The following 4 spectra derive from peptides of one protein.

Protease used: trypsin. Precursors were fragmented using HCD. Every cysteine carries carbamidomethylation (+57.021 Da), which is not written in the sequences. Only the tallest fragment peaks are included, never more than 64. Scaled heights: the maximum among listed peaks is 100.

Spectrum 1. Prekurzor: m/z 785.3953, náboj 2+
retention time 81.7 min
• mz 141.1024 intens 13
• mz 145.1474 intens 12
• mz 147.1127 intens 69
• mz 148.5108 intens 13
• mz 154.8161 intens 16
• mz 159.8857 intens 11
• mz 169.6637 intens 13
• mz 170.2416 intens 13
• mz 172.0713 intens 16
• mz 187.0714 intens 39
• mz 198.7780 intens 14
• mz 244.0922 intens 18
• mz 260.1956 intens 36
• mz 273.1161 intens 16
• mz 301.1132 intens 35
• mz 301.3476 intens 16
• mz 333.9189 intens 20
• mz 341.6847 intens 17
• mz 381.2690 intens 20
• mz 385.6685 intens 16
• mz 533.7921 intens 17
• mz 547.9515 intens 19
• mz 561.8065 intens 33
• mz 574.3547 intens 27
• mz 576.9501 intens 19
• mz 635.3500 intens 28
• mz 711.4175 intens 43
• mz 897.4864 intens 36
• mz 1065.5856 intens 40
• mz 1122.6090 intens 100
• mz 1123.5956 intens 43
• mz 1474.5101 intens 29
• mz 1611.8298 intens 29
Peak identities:
ion	m/z
y1	147.1127
y2	260.1956
y5	574.3547
y6	711.4175
y7	897.4864
y9	1065.5856
y10	1122.6090
y10²⁺	561.8065
y11²⁺	635.3500
b3	172.0713
b4	301.1132
GE internal	187.0714
GGE internal	244.0922
Candidates:
1. GGGEFGPAWHQSVLK (prob. 0.99)

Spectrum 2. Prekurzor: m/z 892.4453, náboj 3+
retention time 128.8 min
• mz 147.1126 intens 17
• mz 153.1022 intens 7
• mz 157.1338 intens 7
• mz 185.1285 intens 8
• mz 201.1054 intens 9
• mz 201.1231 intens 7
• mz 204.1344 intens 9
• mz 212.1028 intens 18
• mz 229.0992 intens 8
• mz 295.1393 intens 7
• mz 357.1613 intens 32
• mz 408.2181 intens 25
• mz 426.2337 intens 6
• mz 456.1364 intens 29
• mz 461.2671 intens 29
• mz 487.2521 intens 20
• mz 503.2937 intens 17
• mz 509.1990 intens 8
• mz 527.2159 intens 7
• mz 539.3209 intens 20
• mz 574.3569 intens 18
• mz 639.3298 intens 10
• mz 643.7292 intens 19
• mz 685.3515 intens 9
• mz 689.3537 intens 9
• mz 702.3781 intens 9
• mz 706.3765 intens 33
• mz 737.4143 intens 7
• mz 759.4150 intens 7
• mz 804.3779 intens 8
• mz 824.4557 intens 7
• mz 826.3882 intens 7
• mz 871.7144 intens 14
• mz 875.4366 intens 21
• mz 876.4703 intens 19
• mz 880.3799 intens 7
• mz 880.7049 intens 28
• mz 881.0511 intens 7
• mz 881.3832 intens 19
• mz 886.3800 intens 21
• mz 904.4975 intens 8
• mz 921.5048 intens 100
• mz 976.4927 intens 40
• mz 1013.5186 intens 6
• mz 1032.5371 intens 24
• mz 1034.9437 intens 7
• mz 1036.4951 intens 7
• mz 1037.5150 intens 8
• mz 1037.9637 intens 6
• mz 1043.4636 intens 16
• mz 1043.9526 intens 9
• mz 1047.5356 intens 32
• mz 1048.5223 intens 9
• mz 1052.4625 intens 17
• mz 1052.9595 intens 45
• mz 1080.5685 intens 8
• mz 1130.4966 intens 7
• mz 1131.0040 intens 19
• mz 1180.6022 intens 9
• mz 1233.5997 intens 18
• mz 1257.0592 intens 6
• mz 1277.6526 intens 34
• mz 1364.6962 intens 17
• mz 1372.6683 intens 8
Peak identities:
ion	m/z
y1	147.1126
y2	204.1344
y5	461.2671
y6	574.3569
y7	737.4143
y8	824.4557
y9	921.5048
y11	1180.6022
y12	1277.6526
y12²⁺	639.3298
y13	1364.6962
b2	212.1028
b4	426.2337
b5	539.3209
b6	702.3781
b7	759.4150
b10	1036.4951
y10-NH3	1032.5371
b3-H2O	295.1393
b4-H2O	408.2181
b6-NH3	685.3515
PMQ internal	357.1613
Candidates:
1. NPTLLYGYGGFQSPMQPSYLGTVGK (prob. 0.99)

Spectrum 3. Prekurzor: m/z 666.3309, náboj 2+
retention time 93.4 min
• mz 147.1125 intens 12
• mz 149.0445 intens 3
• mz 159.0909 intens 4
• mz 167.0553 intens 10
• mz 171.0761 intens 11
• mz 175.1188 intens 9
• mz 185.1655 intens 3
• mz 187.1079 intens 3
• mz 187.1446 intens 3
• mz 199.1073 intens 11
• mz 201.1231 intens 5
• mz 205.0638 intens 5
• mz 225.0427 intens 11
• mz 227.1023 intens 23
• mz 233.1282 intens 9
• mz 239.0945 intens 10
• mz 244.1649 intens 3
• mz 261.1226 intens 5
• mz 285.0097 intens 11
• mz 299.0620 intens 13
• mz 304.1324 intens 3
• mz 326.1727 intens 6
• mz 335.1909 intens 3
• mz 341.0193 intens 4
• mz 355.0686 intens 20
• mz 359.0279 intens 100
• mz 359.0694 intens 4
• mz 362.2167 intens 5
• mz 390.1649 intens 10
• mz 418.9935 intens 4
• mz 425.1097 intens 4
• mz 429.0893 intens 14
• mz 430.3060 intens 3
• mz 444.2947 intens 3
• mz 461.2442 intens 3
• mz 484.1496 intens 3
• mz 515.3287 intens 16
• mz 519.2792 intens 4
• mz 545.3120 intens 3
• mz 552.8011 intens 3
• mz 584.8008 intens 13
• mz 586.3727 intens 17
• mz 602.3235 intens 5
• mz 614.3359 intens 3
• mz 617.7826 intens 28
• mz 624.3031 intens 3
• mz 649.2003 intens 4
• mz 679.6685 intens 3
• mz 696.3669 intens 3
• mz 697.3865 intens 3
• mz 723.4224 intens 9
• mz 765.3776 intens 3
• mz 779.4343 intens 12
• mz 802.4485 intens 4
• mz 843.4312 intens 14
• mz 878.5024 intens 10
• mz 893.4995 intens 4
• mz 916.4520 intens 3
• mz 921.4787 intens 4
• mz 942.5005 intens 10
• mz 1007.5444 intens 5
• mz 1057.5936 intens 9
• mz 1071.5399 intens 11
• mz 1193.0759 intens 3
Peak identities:
ion	m/z
y1	147.1125
y3	335.1909
y6	696.3669
y7	843.4312
y8	942.5005
y9	1071.5399
y10²⁺	584.8008
b2	261.1226
b3	390.1649
y5-CH4SO	519.2792
y7-CH4SO	779.4343
y8-CH4SO	878.5024
y9-CH4SO	1007.5444
y10-CH4SO²⁺	552.8011
a2	233.1282
Candidates:
1. YPEVFIM[+15.9949]TSTK (prob. 0.99)

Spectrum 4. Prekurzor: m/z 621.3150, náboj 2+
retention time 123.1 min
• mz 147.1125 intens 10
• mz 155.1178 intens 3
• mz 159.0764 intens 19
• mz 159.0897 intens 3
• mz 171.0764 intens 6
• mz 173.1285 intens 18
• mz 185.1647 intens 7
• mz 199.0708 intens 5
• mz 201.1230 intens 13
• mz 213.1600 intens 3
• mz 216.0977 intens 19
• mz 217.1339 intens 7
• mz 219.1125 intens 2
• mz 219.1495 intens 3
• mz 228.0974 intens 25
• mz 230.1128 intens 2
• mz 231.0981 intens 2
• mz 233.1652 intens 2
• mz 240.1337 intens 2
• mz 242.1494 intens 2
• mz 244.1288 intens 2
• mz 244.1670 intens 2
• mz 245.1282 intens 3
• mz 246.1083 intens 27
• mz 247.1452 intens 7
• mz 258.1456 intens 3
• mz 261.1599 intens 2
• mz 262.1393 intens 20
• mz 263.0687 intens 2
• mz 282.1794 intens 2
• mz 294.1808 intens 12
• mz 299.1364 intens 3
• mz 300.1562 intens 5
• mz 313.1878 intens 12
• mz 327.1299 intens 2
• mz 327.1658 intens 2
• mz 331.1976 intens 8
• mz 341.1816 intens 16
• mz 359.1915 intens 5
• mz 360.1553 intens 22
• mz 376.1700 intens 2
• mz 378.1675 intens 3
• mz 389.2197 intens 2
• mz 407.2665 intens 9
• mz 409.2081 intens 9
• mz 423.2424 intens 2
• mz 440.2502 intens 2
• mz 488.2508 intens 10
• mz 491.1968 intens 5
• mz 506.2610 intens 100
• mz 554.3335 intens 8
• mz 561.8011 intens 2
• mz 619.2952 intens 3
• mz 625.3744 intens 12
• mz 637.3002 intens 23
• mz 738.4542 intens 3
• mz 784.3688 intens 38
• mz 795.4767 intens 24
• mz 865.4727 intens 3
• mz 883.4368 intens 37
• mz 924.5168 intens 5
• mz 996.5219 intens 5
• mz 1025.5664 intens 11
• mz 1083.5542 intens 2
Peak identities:
ion	m/z
y1	147.1125
y2	262.1393
y3	409.2081
y4	506.2610
y5	637.3002
y6	784.3688
y7	883.4368
y8	996.5219
y9	1083.5542
b2	159.0764
b3	246.1083
b4	359.1915
y2-H2O	244.1288
y4-H2O	488.2508
y5-H2O	619.2952
b3-H2O	228.0974
b4-H2O	341.1816
b5-H2O	440.2502
a4	331.1976
SI-CO internal	173.1285
IV-CO internal	185.1647
SI internal	201.1230
IV internal	213.1600
PF-CO internal	217.1339
VF-CO internal	219.1495
GSI-H2O internal	240.1337
PF internal	245.1282
VF internal	247.1452
GSI internal	258.1456
PFD internal	360.1553
FMP internal	376.1700
MPFD internal	491.1968
Candidates:
1. TGSIVFMPFDK (prob. 0.99)
Probable second peptide in the scan: TNTEGIAFLFK [z=2] - b2 216.0977, y2 294.1808, y3 407.2665, y4 554.3335, y5 625.3744, y6 738.4542, y7 795.4767, y8 924.5168, y9 1025.5664

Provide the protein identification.
Prolyl oligopeptidase (B9G79_02160, A0A1Z3N4W7, Bdellovibrio bacteriovorus).

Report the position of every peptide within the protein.
TGSIVFMPFDK (311-321), NPTLLYGYGGFQSPMQPSYLGTVGK (473-497), GGGEFGPAWHQSVLK (513-527), YPEVFIMTSTK (633-643).

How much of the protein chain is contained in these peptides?
Coverage 9% (62/701 residues).